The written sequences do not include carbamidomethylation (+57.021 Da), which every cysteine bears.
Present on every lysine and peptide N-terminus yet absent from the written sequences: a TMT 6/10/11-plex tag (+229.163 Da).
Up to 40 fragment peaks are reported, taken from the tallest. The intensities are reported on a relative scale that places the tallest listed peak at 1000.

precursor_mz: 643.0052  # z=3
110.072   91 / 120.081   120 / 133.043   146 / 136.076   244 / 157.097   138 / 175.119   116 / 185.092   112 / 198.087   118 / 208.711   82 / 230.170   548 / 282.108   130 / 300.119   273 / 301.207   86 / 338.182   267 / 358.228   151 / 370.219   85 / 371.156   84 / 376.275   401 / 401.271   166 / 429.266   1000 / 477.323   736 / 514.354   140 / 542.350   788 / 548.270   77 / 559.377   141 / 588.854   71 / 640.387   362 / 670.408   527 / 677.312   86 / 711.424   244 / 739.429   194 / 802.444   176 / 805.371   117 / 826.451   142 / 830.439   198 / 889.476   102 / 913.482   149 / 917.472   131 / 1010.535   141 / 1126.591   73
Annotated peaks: [(376.275, "y1"), (477.323, "y2"), (640.387, "y3"), (711.424, "y4"), (826.451, "y5"), (913.482, "y6"), (1010.535, "y7"), (301.207, "b1"), (358.228, "b2"), (429.266, "b3"), (542.350, "b4"), (670.408, "b5"), (830.439, "b6"), (917.472, "b7"), (401.271, "a3"), (514.354, "a4"), (802.444, "a6"), (889.476, "a7"), (157.097, "SP-28 internal"), (185.092, "SP internal"), (282.108, "PSD-18 internal"), (300.119, "PSD internal"), (371.156, "PSDA internal"), (133.043, "imm C(cam)"), (136.076, "imm Y"), (230.170, "whole tag")]
Putative IDs:
- AGALQCSPSDAYTK	99%
PTMs: only the fixed ones
Elemental formula: C77[13C]8H137N19[15N]2O27S
Mass error: +0.8 ppm
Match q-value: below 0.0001
Protein: Talin-1 (TLN1, Q9Y490)
Precursor neutral mass: 1925.994 Da
Order taken from the database: none

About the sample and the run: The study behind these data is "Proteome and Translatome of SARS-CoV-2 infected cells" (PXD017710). The biological source of the sample is Homo sapiens. The digest was prepared with trypsin. Acquired on Q Exactive HF with HCD.